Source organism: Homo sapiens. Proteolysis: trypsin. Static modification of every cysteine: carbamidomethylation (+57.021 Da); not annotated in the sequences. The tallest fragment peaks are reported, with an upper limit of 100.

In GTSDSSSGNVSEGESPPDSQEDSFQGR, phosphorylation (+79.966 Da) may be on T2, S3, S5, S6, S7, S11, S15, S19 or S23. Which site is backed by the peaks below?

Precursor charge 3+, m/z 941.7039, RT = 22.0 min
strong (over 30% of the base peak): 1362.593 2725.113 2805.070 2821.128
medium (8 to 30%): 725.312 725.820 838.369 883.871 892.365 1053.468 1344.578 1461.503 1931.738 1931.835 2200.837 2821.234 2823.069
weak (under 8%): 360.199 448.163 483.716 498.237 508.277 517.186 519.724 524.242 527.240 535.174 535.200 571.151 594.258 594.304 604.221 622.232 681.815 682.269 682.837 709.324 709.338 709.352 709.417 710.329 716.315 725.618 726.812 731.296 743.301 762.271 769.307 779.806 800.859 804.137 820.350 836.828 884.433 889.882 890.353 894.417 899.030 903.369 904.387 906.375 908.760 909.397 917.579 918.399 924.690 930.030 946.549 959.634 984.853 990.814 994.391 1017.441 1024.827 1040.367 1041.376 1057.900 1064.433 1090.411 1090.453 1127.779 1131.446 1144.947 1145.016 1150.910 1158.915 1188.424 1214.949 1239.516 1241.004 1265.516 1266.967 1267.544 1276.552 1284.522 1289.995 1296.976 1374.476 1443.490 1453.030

For b7 at 622.232, b10 at 892.365 and y17 at 1931.738, S11 gives a match and placement on S7 gives none. With the modification on S11 there is a fit to y13++ at 725.312, b12 at 1188.424 and b14 at 1374.476; with it on S15 there is not. b10 at 892.365, y21++ at 1144.947 and y17 at 1931.738: consistent with S11, not with S6. The modified residue is S11: GTSDSSSGNVS[Phospho]EGESPPDSQEDSFQGR.

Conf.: good, 90%
Other possibilities: GTSDSSSGNVSEGES[Phospho]PPDSQEDSFQGR - speculative, 5%
Peaks accounted for, taking the likeliest candidate:
y12 1362.593
y17 1931.738
b10 892.365
y12-H2O 1344.578
y13++ isotope 725.820
b15 1461.503
y13++ 725.312
y9 1053.468
y7 838.369
y6 709.324
y21++ 1144.947
y7-H2O 820.350
b7 622.232
y8++ 483.716
y3 360.199
b12-H3PO4 1090.411
b5 448.163
y9++ 527.240
b6 535.200
y13-H2O++ 716.315
y5 594.304
b7-H2O 604.221
y11 1265.516
b12 1188.424
b15-H2O 1443.490
b6-H2O 517.186
b14 1374.476